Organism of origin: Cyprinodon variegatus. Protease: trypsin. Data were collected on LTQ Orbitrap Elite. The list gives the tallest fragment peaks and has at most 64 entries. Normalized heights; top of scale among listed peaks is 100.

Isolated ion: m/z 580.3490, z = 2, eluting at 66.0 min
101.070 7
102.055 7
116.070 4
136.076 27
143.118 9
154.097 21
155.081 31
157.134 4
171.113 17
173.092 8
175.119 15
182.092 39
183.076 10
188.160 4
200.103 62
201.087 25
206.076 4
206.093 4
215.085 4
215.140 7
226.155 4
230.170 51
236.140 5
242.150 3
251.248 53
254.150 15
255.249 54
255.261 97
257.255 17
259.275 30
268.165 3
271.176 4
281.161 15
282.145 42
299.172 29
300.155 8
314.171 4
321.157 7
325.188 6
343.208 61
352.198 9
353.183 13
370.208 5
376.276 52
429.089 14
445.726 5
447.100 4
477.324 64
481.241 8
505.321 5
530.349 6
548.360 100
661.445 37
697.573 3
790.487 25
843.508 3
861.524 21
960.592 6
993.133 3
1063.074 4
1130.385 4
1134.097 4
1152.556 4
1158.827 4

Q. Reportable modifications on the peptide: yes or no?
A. Yes (a TMT 6/10/11-plex tag on K9).

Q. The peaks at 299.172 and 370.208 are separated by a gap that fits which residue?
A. Spacing 71.036 -> alanine (A), residue mass 71.037.

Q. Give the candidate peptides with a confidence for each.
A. QAVAEIATK(tmt) [99%]

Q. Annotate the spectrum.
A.
a1	101.07
imm E	102.06
internal AV-CO	143.12
internal AT-H2O	155.08
internal AV	171.11
internal AT	173.09
b2-H2O	182.09
b2-NH3	183.08
b2	200.10
internal AE	201.09
tag ion	230.17
internal AVA	242.15
a3	271.18
b3-H2O	281.16
b3-NH3	282.15
b3	299.17
internal VAE	300.16
internal AEI	314.17
b4-H2O	352.20
b4-NH3	353.18
b4	370.21
y1	376.28
y2	477.32
b5-H2O	481.24
y3-H2O	530.35
y3	548.36
y4	661.45
y5	790.49
y6-H2O	843.51
y6	861.52
y7	960.59